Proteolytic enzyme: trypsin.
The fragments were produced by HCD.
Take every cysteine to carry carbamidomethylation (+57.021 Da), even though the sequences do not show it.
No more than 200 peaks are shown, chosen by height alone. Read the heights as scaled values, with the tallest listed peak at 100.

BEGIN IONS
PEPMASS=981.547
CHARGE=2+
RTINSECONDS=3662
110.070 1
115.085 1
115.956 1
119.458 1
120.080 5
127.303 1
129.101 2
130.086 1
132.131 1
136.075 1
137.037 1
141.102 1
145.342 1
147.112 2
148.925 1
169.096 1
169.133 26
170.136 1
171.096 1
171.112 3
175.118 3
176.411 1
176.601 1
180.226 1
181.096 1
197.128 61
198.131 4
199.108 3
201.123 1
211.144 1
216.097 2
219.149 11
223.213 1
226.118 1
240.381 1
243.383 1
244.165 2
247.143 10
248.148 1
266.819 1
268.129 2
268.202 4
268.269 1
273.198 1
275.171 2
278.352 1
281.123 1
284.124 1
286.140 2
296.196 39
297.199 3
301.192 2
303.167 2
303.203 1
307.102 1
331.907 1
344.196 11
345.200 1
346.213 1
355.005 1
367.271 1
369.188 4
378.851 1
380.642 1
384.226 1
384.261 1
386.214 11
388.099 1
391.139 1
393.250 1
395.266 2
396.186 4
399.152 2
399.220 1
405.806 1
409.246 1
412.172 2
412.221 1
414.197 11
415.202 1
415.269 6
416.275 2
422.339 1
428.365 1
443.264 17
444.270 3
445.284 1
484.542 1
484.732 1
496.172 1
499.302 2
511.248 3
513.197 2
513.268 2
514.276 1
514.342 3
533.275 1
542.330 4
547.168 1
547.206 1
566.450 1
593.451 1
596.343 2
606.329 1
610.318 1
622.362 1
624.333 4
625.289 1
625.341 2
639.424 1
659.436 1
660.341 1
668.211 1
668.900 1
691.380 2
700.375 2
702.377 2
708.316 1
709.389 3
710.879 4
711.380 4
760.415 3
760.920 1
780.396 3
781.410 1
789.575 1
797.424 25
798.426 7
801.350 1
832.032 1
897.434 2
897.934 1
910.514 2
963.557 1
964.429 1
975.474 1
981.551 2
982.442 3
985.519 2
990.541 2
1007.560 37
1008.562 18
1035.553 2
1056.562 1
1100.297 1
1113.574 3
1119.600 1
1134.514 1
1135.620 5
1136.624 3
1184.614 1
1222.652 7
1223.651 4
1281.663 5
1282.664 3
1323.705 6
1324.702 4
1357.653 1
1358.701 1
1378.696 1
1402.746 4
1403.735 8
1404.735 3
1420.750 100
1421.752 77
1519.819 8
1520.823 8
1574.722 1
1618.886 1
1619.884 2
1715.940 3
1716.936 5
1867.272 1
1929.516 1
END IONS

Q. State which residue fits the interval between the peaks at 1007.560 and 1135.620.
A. The observed gap, 128.060, agrees with the residue mass of glutamine (Q), 128.059.

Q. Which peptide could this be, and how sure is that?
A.
- FVPVVPTSQPIPSNIPNR	0.99

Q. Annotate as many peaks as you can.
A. 175.118 y1, 386.214 y3, 499.302 y4, 700.375 y6, 797.424 y7, 910.514 y8, 1007.560 y9, 1135.620 y10, 1222.652 y11, 1323.705 y12, 1420.750 y13, 710.879 y13++, 1519.819 y14, 760.415 y14++, 1618.886 y15, 1715.940 y16, 247.143 b2, 344.196 b3, 443.264 b4, 542.330 b5, 369.188 y3-NH3, 780.396 y7-NH3, 990.541 y9-NH3, 1402.746 y13-H2O, 1403.735 y13-NH3, 1035.553 b10-NH3, 219.149 a2, 415.269 a4, 169.133 int(VP-CO), 171.112 int(PT-CO), 181.096 int(PT-H2O), 197.128 int(VP), 199.108 int(PT), 211.144 int(PI), 216.097 int(SQ), 226.118 int(QP), 268.129 int(PTS-H2O), 286.140 int(PTS), 296.196 int(VPV), 393.250 int(PVVP), 395.266 int(VPVV), 412.221 int(IPSN), 414.197 int(PTSQ), 511.248 int(PTSQP), 624.333 int(PTSQPI), 120.080 immonium F, 170.136 int(VP-CO) iso1, 198.131 int(VP) iso1, 248.148 b2 iso1, 297.199 int(VPV) iso1, 345.200 b3 iso1, 415.202 int(PTSQ) iso1, 416.275 a4 iso1, 444.270 b4 iso1, 625.341 int(PTSQPI) iso1, 711.380 y13++ iso1, 760.920 y14++ iso1, 798.426 y7 iso1, 1008.562 y9 iso1, 1136.624 y10 iso1, 1223.651 y11 iso1, 1324.702 y12 iso1, 1404.735 y13-NH3 iso1, 1421.752 y13 iso1, 1520.823 y14 iso1, 1716.936 y16 iso1

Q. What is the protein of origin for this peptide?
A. E3 ubiquitin-protein ligase RNF166 (RNF166, Q96A37), residues 130 to 147.